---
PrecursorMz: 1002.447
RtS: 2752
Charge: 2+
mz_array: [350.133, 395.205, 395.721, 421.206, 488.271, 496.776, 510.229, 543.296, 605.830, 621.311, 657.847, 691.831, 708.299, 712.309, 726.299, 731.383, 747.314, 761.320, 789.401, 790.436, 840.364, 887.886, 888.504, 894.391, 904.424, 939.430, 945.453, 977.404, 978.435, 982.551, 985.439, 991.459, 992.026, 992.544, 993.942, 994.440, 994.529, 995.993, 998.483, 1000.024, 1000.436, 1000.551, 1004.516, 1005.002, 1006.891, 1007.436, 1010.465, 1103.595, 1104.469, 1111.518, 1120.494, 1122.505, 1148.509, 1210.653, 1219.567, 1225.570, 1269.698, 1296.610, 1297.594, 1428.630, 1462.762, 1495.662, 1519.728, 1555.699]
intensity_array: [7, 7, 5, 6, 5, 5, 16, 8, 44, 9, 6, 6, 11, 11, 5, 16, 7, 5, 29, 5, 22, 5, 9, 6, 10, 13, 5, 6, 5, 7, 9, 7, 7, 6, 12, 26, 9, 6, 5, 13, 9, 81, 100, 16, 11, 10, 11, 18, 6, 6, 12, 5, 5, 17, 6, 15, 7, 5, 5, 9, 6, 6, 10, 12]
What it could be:
- YADVQMANTAVQAMN[Deamidated]GYR [very strong]
Mods: deamidation on N15 | Molecular formula: C84H130N24O29S2 | Calculated monoisotopic mass: 2002.8877 Da | Observed mass: 2002.879 Da | Order not shown by the fragments: Y1-D3, Q5-M6, A13-M14, G16-R18
Fragment assignments: 350.133: b(3), 395.205: y(3), 510.229: y(4), 708.299: b(6), 712.309: y(6), 761.320: b(7)-H2O, 840.364: y(7), 939.430: y(8), 977.404: b(9)-NH3, 993.942: p-NH3++, 994.440: b(9), 1010.465: y(9), 1111.518: y(10), 1225.570: y(11), 1296.610: y(12), 1555.699: y(14)

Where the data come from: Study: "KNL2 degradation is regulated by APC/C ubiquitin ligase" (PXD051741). The specimen is from Arabidopsis thaliana. GS-tagged KNL2 was affinity-purified on IgG magnetic beads from PSB-D cell extracts, separated by SDS-PAGE, and the gel lanes were sliced and digested in-gel with trypsin. Peptides were run on a C18 nanoLC coupled to a maXis plus UHR-QTOF with DDA and CID. Proteins were cut into peptides with trypsin. The mass spectrometer used for acquisition was maXis.